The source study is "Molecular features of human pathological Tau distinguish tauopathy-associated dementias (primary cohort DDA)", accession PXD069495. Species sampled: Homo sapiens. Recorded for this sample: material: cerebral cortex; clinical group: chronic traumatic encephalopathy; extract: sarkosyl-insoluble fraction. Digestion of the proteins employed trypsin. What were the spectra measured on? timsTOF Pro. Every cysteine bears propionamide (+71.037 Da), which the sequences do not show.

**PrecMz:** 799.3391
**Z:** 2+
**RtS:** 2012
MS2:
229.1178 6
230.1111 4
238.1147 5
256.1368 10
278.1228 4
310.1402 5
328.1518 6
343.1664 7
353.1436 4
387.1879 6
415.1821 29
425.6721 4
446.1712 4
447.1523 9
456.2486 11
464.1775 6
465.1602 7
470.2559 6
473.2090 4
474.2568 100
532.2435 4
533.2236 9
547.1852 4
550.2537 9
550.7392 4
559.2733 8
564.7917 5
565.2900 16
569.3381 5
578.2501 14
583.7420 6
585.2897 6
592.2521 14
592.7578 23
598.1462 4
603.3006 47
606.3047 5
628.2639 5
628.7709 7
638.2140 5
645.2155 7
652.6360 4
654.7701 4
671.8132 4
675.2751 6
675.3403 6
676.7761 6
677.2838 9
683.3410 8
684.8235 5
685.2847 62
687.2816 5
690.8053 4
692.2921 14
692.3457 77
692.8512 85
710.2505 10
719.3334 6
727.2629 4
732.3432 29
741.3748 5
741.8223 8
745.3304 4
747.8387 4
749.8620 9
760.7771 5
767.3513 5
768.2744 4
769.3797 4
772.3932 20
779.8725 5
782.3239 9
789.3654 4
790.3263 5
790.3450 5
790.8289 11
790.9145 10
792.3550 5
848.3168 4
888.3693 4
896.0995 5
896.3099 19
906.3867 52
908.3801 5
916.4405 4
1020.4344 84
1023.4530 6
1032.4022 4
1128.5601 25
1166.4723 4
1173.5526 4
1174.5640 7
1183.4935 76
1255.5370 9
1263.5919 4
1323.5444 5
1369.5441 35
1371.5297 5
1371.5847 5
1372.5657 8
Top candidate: DIN[Deamidated]AYNCEEPTEK
Match confidence: 0.75
Fragment assignments: b2 229.12, internal-EPT-H2O 310.14, internal-EPT 328.15, a4 387.19, b4 415.18, y4-H2O 456.25, internal-N[Deamidated]AYN 464.18, y4 474.26, internal-NCEE 547.19, a5 550.25, b5 578.25, y9-NH3^2 583.74, y5-H2O 585.29, y9^2 592.25, y5 603.30, b6-NH3 675.28, y11-NH3^2 676.78, y11-NH3^2 M+1 677.28, y11^2 685.28, b6 692.29, y6 732.34, y12^2 741.82, prec-H2O^2 790.33, prec-NH3^2 790.83, b7-H2O 848.32, y7-H2O 888.37, y7 906.39, y8 1020.43, y9-NH3 1166.47, y9 1183.49, y11 1369.54